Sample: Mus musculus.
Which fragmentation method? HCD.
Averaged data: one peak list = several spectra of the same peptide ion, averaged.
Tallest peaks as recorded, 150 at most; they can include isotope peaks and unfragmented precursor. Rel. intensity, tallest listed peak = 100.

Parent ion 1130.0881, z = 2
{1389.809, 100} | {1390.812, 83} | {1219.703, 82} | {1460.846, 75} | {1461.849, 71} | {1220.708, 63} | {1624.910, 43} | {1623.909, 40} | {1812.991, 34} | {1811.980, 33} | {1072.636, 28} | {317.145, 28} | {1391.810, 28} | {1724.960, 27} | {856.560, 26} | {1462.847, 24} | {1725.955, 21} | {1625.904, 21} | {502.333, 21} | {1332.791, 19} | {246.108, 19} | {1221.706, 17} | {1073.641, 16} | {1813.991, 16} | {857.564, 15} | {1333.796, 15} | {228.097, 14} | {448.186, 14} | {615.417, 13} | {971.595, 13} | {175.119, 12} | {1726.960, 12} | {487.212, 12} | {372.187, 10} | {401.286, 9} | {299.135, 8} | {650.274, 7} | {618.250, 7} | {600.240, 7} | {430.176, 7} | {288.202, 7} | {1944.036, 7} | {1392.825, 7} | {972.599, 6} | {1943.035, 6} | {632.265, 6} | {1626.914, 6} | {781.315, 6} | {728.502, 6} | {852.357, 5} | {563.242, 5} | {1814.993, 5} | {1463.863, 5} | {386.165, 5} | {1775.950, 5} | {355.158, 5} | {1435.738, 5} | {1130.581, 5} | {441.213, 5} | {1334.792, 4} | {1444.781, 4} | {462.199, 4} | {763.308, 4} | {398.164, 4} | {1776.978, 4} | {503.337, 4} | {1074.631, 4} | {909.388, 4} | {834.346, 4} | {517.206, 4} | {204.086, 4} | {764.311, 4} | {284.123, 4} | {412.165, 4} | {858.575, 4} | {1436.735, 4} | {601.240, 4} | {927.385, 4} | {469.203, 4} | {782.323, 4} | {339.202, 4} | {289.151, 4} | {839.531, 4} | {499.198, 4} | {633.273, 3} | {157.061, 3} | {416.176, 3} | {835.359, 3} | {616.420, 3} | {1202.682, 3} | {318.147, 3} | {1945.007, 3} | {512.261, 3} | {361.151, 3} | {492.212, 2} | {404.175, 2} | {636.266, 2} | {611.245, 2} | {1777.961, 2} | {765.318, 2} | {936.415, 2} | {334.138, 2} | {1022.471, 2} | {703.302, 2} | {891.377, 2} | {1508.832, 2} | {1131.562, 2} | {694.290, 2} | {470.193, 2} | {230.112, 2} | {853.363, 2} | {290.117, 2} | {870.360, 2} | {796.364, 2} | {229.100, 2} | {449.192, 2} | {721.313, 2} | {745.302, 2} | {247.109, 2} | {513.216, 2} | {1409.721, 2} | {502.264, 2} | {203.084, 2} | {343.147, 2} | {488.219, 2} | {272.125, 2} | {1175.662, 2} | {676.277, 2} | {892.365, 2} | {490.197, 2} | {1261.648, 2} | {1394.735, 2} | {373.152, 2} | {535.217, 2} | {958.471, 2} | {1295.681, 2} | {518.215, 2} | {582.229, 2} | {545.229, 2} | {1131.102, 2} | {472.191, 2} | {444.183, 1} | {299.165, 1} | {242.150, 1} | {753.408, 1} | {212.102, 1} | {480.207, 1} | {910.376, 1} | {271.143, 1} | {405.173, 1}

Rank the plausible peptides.
SSAAMSTYAGIFTDQLLTLLR (high, 99%)

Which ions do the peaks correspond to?
y12 = 1389.809 | y12 iso1 = 1390.812 | y10 = 1219.703 | y13 = 1460.846 | y13 iso1 = 1461.849 | y10 iso1 = 1220.708 | y14 iso1 = 1624.910 | y14 = 1623.909 | y16 iso1 = 1812.991 | y16 = 1811.980 | y9 = 1072.636 | b4 = 317.145 | y12 iso2 = 1391.810 | y15 = 1724.960 | y7 = 856.560 | y13 iso2 = 1462.847 | y15 iso1 = 1725.955 | y14 iso2 = 1625.904 | y4 = 502.333 | y11 = 1332.791 | b3 = 246.108 | y10 iso2 = 1221.706 | y9 iso1 = 1073.641 | y16 iso2 = 1813.991 | y7 iso1 = 857.564 | y11 iso1 = 1333.796 | b3-H2O = 228.097 | b5 = 448.186 | y5 = 615.417 | y8 = 971.595 | y1 = 175.119 | y15 iso2 = 1726.960 | y3 = 401.286 | b4-H2O = 299.135 | b7-H2O = 618.250 | b5-H2O = 430.176 | y2 = 288.202 | y17 iso1 = 1944.036 | y12 iso3 = 1392.825 | y8 iso1 = 972.599 | y17 = 1943.035 | y14 iso3 = 1626.914 | b8-H2O = 781.315 | y6 = 728.502 | b9-H2O = 852.357 | y16 iso3 = 1814.993 | y13 iso3 = 1463.863 | y11 iso2 = 1334.792 | y4 iso1 = 503.337 | y9 iso2 = 1074.631 | b6-H2O = 517.206 | y7 iso2 = 858.575 | b10 = 927.385 | b8-H2O iso1 = 782.323 | a4 = 289.151 | y7-NH3 = 839.531 | b2-H2O = 157.061 | y5 iso1 = 616.420 | y10-NH3 = 1202.682 | b4 iso1 = 318.147 | int SAAM = 361.151 | int FTDQ = 492.212 | b7 = 636.266 | int SAA = 230.112 | b9-H2O iso1 = 853.363 | int AMS = 290.117 | b9 = 870.360 | b3-H2O iso1 = 229.100 | b5 iso1 = 449.192 | b3 iso1 = 247.109 | int AM = 203.084 | b6 = 535.217 | b6-H2O iso1 = 518.215 | int QL = 242.150 | int SAA-H2O = 212.102